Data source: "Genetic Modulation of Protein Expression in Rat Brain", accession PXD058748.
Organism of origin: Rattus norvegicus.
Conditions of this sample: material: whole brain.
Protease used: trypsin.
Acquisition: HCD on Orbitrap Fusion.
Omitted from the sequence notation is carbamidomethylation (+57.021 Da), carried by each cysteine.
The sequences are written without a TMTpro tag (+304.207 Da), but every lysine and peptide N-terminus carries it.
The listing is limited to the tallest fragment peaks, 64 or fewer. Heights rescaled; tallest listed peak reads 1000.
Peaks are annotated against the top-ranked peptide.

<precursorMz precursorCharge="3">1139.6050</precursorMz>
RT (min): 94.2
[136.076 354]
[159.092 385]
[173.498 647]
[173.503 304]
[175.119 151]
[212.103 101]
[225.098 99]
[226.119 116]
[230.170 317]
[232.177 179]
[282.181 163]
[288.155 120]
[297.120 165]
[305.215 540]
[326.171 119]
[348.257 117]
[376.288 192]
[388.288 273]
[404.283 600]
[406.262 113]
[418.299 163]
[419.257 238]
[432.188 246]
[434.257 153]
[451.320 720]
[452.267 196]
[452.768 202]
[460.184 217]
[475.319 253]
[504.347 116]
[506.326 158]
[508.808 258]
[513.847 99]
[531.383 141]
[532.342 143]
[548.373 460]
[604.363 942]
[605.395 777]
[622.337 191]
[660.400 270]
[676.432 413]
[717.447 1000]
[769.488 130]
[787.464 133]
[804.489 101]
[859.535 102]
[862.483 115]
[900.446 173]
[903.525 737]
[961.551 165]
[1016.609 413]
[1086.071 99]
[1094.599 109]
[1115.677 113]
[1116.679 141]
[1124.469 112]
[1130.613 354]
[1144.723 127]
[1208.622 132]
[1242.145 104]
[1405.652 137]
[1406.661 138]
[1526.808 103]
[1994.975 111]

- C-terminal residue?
  Residue: lysine (K).

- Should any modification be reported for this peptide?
  Negative.

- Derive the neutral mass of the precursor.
  Neutral mass = 3 × (m/z − 1.00728) = 3415.793 Da.

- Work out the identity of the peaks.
  159.092	Imm-W
226.119	int(QP)
288.155	int(SLS)
305.215	tag ion
326.171	int(PID)
376.288	a1
404.283	b1
451.320	y1
475.319	b2
548.373	y2
604.363	b3
605.395	y3
676.432	y4
717.447	b4
787.464	y5-NH3
804.489	y5
900.446	y14++
903.525	b5
1016.609	b6
1115.677	b7
1116.679	b7 iso1
1208.622	y9

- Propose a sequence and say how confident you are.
  VAEIWIVSLSSQPIDHEDSAMQAGPK
Confidence: firm, 99%

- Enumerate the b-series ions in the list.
  b1, b2, b3, b4, b5, b6 and b7.